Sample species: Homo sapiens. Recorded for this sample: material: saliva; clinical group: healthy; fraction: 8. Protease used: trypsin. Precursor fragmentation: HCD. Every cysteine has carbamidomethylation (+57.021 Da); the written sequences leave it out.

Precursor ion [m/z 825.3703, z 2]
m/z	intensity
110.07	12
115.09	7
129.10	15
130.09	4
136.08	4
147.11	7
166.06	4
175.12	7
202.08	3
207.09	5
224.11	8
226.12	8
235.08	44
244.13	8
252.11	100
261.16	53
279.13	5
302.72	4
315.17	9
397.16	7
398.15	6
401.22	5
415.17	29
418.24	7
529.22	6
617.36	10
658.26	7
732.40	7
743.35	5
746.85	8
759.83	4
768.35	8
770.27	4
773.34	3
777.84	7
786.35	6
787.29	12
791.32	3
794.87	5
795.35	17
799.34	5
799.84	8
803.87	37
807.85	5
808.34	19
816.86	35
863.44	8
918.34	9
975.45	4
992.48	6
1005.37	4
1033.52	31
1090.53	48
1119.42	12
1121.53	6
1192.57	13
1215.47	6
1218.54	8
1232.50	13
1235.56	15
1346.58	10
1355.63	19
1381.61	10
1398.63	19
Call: NHYNEEMSNLR(cit)NK
Confidence in the match: 90%
Other contenders: NHYNEEMSNLRN(deam)K [5%]
Localization is not certain.
Elemental formula: C67H104N22O25S; Explained intensity: 64%; Bond coverage: 12 of 12; Source protein: Desmoplakin (DSP, P15924); Species: Homo sapiens; Observed mass: 1648.726 Da
Peak assignments (first sequence):
mz,ion
252.11,b2
261.16,y2
235.08,b2-NH3
816.86,parent-NH3++
415.17,b3
1398.63,y11
129.10,y1-H2O
1235.56,y10
1232.50,b10
110.07,Imm-H
1119.42,b9
787.29,b6
1381.61,y11-NH3
918.34,b7
315.17,int(SNL)
224.11,a2
244.13,y2-NH3
1218.54,y10-NH3
863.44,y7
768.35,y12++
418.24,y3
147.11,y1
658.26,b5
732.40,y6
397.16,b3-H2O
398.15,b3-NH3
529.22,b4
992.48,y8
1215.47,b10-NH3
1121.53,y9
401.22,y3-NH3
130.09,y1-NH3
1005.37,b8
759.83,y12-NH3++
136.08,Imm-Y
770.27,b6-NH3
975.45,y8-NH3
202.08,int(SN)